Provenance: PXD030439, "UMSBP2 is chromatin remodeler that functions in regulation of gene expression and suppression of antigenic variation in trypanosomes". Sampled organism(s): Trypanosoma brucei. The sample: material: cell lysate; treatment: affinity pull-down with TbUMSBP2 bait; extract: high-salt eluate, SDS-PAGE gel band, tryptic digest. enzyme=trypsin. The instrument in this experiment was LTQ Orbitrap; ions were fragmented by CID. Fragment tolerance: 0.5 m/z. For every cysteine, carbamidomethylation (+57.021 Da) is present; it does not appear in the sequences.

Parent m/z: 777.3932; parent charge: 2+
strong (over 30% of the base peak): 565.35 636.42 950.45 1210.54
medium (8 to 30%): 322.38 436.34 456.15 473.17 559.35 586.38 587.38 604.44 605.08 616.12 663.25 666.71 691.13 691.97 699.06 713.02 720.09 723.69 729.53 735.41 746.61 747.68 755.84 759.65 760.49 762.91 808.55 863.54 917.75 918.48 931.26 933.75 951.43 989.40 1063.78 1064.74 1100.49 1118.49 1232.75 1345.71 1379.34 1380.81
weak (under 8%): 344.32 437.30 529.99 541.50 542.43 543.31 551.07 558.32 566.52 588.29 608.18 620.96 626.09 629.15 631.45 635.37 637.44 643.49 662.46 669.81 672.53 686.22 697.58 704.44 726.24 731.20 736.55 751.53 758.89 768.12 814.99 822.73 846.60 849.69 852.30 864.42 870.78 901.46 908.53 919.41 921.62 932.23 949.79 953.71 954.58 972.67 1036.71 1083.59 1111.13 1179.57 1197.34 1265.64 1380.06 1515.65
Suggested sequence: TGGQFISQVAENFR
Confidence: firm
PTMs: none
Error: +5.4 ppm
Cleavages seen: 9 of 13
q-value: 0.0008
Protein: Autophagy-related protein 27 (Tb06.4F7.440, Q585Z2)
Residues: 330-343
Organism: Trypanosoma brucei
Precursor neutral mass: 1552.772 Da
Peak annotations:
ion	m/z
y2	322.38
b4	344.32
y3	436.34
y3+i	437.30
b5-H2O	473.17
y4	565.35
y4+i	566.52
b6-H2O	586.38
b6	604.44
y5	636.42
y5+i	637.44
y6	735.41
y6+i	736.55
y7	863.54
y7+i	864.42
b9-NH3	901.46
b9	918.48
b9+i	919.41
y8	950.45
y8+i	951.43
b10-NH3	972.67
b10	989.40
y9	1063.78
y9+i	1064.74
b11-H2O	1100.49
b11	1118.49
y10	1210.54
b12	1232.75